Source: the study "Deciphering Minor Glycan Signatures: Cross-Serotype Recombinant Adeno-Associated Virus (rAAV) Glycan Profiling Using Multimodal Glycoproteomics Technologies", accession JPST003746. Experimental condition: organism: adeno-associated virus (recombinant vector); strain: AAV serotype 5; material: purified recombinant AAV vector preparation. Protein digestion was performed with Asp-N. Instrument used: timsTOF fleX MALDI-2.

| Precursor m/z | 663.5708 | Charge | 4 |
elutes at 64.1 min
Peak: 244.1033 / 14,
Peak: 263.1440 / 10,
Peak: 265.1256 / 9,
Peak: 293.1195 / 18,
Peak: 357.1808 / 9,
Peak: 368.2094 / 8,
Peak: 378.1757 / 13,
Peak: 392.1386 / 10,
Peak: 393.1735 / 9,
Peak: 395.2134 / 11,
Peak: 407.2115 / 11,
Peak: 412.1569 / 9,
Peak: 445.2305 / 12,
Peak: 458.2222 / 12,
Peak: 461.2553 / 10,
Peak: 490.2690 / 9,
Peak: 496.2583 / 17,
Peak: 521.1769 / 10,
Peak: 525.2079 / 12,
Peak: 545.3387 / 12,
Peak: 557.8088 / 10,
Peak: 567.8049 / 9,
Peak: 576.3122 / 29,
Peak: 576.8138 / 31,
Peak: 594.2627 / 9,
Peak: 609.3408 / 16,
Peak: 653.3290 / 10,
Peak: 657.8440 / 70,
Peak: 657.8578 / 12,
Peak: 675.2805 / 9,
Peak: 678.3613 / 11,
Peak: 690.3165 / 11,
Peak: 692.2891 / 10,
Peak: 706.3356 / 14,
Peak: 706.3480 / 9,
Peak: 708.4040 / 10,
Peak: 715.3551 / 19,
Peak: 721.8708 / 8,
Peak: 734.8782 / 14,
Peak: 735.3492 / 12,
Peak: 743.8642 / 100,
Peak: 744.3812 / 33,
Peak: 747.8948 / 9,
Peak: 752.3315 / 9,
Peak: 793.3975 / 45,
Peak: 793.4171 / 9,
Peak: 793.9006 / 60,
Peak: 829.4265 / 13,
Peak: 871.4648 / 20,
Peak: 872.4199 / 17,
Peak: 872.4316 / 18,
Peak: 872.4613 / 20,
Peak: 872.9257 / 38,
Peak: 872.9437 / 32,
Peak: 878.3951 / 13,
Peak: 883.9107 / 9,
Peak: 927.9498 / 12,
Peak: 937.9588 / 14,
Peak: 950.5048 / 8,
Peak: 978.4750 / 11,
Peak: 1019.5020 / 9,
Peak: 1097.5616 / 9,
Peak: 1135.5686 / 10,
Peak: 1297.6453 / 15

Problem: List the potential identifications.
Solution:
  DGALTGTYESAVGN[Deamidated]AESRYVLTGRY [confident, 99%]

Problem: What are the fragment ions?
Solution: 357.1808 b4 | 378.1757 y3-NH3 | 458.2222 b5 | 496.2583 y4 | 557.8088 y9++ | 609.3408 y5 | 657.8440 y11++ | 706.3480 y12-H2O++ | 708.4040 y6 | 715.3551 y12++ | 735.3492 y13-NH3++ | 743.8642 y13++ | 793.3975 y14++ | 793.9006 y14++ isotope | 871.4648 y7 | 872.4316 y16++ | 872.4613 y7 isotope | 872.9257 y16++ isotope | 927.9498 y17-H2O++ | 1097.5616 y9-NH3 | 1297.6453 y11-NH3

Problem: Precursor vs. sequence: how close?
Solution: By calculation the m/z is 663.5700, which means an error of +1.1 ppm.

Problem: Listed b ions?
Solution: b4 and b5.

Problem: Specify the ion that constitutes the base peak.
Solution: m/z 743.8642 = y13++; the last 13 residues (GNAESRYVLTGRY), charge 2+.